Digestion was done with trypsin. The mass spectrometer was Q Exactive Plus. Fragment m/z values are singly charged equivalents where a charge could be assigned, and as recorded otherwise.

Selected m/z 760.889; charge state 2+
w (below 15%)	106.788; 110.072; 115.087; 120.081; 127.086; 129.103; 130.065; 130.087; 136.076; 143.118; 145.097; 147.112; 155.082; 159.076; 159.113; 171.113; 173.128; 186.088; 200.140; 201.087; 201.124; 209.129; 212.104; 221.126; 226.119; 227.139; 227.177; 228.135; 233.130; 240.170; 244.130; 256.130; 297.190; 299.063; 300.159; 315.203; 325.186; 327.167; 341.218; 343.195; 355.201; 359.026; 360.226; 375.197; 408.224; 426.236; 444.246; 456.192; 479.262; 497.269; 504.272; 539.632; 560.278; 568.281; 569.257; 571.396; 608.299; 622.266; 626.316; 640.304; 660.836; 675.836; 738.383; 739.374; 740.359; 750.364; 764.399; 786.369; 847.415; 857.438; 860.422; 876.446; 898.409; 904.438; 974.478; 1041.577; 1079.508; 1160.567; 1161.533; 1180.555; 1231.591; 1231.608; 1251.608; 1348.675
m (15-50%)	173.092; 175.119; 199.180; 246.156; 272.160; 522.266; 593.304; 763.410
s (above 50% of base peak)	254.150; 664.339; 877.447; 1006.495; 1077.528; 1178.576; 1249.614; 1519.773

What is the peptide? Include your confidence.
1) ATVATAENVAAFEAR, 99%

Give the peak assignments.
175.119 y1+ | 246.156 y2+ | 375.197 y3+ | 522.266 y4+ | 593.304 y5+ | 664.339 y6+ | 763.410 y7+ | 877.447 y8+ | 1006.495 y9+ | 1077.528 y10+ | 1178.576 y11+ | 1249.614 y12+ | 1348.675 y13+ | 173.092 b2+ | 272.160 b3+ | 343.195 b4+ | 444.246 b5+ | 857.438 b9+ | 860.422 y8-NH3+ | 1160.567 y11-H2O+ | 1161.533 y11-NH3+ | 1231.608 y12-H2O+ | 155.082 b2-H2O+ | 254.150 b3-H2O+ | 325.186 b4-H2O+ | 426.236 b5-H2O+ | 497.269 b6-H2O+ | 626.316 b7-H2O+ | 740.359 b8-H2O+ | 145.097 a2+ | 315.203 a4+ | 143.118 VA-CO internal | 171.113 VA internal | 173.128 TV-CO internal | 201.087 AE internal | 201.124 TV internal | 226.119 ATA-H2O internal | 244.130 ATA internal | 120.081 imm F